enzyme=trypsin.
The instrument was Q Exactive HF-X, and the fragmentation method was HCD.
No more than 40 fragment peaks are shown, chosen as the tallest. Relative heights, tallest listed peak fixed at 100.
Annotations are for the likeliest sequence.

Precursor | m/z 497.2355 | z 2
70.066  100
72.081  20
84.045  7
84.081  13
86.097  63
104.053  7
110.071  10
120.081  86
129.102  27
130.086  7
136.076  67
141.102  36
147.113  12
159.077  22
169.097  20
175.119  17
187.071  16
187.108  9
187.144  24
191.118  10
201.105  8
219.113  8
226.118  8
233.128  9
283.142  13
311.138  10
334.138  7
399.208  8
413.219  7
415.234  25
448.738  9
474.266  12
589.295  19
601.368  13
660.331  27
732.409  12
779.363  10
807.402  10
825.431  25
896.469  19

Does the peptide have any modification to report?
Reportable modification: yes; deamidation on Q8.

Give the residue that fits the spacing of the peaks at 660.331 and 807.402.
The residue mass of phenylalanine (F) is 147.068, which matches the gap of 147.071.

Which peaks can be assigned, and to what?
y1 = 175.119, y4 = 474.266, y5 = 589.295, y6 = 660.331, y7 = 807.402, b2 = 187.071, b3 = 334.138, a2 = 159.077, immonium V = 72.081, immonium F = 120.081

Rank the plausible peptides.
DAFADAVQ[Deamidated]R
How sure: fairly high, 95%

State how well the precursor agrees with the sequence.
Compared with the calculated m/z (497.2354), the error amounts to +0.1 ppm.

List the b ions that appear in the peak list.
b2 and b3.

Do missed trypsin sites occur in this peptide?
Missed cleavages: none.

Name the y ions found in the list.
y1, y4, y5, y6 and y7.